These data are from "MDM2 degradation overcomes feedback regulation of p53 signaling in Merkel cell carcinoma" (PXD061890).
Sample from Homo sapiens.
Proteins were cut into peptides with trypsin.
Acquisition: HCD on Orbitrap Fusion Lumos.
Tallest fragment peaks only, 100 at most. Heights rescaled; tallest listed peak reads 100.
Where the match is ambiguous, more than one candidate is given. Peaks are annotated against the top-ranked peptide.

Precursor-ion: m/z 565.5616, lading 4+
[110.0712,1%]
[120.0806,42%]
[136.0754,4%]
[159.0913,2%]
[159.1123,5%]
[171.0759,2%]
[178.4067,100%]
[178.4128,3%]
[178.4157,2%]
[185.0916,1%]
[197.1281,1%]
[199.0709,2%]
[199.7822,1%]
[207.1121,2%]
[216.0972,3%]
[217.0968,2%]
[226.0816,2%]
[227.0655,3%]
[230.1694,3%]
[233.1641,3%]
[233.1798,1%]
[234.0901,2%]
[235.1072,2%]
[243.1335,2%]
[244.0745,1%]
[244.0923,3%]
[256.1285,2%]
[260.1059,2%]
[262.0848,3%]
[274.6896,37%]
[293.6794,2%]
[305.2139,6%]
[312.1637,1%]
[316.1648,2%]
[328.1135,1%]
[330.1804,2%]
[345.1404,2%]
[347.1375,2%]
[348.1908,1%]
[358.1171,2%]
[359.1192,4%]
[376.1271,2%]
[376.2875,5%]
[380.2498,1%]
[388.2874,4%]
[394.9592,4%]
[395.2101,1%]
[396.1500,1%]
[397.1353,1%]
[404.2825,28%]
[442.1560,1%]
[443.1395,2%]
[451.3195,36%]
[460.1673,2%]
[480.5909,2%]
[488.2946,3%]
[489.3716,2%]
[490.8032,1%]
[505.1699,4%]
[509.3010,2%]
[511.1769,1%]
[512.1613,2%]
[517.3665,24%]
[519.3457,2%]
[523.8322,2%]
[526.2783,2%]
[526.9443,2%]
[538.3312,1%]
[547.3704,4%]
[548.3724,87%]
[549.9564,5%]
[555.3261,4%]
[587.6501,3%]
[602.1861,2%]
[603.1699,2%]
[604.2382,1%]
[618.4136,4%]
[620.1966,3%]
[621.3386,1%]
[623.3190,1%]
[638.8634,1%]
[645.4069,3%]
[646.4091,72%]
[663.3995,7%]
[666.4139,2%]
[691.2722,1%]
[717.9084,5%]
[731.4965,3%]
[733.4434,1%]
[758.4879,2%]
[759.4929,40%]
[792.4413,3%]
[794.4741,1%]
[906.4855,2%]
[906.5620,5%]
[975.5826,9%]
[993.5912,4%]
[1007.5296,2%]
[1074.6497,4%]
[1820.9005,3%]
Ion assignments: y1 +K(+304.21) = 451.3195, y2 +P = 548.3724, y2++ = 274.6896, y3 +D = 663.3995, y4 +E = 792.4413, y5 +N = 906.4855, y6 +T = 1007.5296, b1 +(+304.21)-V = 404.2825, b2 +I = 517.3665, b3 +E = 646.4091, b4 +L = 759.4929, b5 +F = 906.5620, b6 +S = 993.5912, b6-H2O = 975.5826, b7-H2O = 1074.6497, a1 = 376.2875, a2 = 489.3716, a3 = 618.4136, a4 = 731.4965, internal FS-CO = 207.1121, internal TN = 216.0972, internal FS-H2O = 217.0968, internal NE-H2O = 226.0816, internal C(+57.02)T-CO = 234.0901, internal FS = 235.1072, internal IE = 243.1335, internal C(+57.02)T-H2O = 244.0745, internal NE = 244.0923, internal VC(+57.02) = 260.1059, internal C(+57.02)T = 262.0848, internal LFS-H2O = 330.1804, internal TNE = 345.1404, internal SVC(+57.02) = 347.1375, internal LFS = 348.1908, internal C(+57.02)TN-H2O = 358.1171, internal NED = 359.1192, internal C(+57.02)TN = 376.1271, internal TNED = 460.1673, internal C(+57.02)TNE = 505.1699, Imm-F = 120.0806, tag ion = 305.2139
Leading candidate: (+304.21)-VIELFSVC(+57.02)TNEDPK(+304.21)
Est. probability: 99%
Formula: C88[13C]14H165N19[15N]4O31S
Source protein: Lymphokine-activated killer T-cell-originated protein kinase (PBK, Q96KB5)
Location: 293-306
Protein's organism: Homo sapiens
Measured neutral mass: 2258.217 Da
Order taken from the database: V7-C8